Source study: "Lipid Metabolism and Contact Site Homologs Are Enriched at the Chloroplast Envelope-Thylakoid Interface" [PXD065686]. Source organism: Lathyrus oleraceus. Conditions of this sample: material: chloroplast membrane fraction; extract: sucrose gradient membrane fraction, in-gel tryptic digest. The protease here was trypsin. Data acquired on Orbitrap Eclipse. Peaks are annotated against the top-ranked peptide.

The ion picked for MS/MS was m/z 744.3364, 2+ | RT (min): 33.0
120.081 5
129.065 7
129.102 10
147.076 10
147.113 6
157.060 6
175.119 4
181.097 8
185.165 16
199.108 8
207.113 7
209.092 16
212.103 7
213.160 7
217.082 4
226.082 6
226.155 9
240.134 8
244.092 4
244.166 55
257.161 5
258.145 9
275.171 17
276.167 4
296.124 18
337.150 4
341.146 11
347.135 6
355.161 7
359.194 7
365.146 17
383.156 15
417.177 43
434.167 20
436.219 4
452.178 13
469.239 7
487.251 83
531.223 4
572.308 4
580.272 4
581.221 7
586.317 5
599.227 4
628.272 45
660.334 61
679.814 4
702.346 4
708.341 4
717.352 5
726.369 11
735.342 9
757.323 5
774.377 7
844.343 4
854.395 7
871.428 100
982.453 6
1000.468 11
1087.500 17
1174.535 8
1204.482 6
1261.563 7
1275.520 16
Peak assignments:
147.113 → y1 +K
244.166 → y2 +P
359.194 → y3 +D
660.334 → y6 +PGF
774.377 → y7 +N
871.428 → y8 +P
436.219 → y8++
1000.468 → y9 +E
1087.500 → y10 +S
1174.535 → y11 +S
1261.563 → y12 +S
679.814 → y13++ +P
129.102 → y1-H2O
226.155 → y2-H2O
854.395 → y8-NH3
982.453 → y9-H2O
209.092 → b2-H2O
296.124 → b3-H2O
383.156 → b4-H2O
599.227 → b6-H2O
199.108 → a2
212.103 → int(PN)
217.082 → int(SE)
341.146 → int(EPN)
417.177 → int(PGFD)
628.272 → int(PNPGFD)
120.081 → imm F
Call: EPSSSEPNPGFDPK
Reliability: firm, 99%
Precursor error: +0.4 ppm | Share of listed intensity explained: 57% | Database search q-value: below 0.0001 | From protein: Protein LOW PSII ACCUMULATION 3 (KIW84_076939, A0A9D4W0I5) | Location: 50-63 | Protein's organism: Pisum sativum